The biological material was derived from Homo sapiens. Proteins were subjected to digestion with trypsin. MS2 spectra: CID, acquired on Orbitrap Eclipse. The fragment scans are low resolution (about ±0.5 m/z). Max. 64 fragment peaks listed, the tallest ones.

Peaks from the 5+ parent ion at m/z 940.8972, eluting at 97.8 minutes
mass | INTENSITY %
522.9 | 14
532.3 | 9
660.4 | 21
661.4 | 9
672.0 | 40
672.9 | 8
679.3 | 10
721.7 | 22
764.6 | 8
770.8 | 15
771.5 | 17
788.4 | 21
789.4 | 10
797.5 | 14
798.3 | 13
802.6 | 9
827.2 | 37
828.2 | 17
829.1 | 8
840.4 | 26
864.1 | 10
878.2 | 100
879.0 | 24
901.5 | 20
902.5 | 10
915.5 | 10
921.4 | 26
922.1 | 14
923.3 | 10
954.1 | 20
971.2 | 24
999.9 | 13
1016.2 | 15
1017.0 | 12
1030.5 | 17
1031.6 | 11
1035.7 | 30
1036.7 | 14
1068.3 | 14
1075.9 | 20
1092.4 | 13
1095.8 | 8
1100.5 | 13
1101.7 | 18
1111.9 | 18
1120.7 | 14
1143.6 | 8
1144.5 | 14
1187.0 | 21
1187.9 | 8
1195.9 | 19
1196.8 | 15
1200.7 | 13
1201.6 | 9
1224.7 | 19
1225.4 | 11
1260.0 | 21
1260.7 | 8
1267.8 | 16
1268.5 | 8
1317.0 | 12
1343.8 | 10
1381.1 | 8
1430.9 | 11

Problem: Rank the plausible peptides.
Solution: [TMTpro]-QIQQLEAQVVVLEQSHSPAQLEVDAQQQQLELQQEVER
Reliability: 99%

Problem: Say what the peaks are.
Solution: 532.3 [y4]; 660.4 [y5]; 788.4 [y6]; 901.5 [y7]; 1030.5 [y8]; 1143.6 [y9]; 764.6 [y12++]; 864.1 [y14++]; 971.2 [y16++]; 1035.7 [y17++]; 802.6 [b4]; 915.5 [b5]; 672.0 [b9++]; 1068.3 [b16++]; 1111.9 [b17++]; 1195.9 [b19++]; 1260.0 [b20++]; 1381.1 [b22++]; 661.4 [y5 M+1]; 789.4 [y6 M+1]; 902.5 [y7 M+1]; 1031.6 [y8 M+1]

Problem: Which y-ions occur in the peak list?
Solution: y4, y5, y6, y7, y8, y9, y12, y14, y16 and y17.

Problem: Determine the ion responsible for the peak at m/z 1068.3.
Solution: m/z: 1068.3 | Ion: b16++ | Description: the first 16 residues (QIQQLEAQVVVLEQSH), charge 2+

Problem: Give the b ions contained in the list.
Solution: b4, b5, b9, b16, b17, b19, b20 and b22.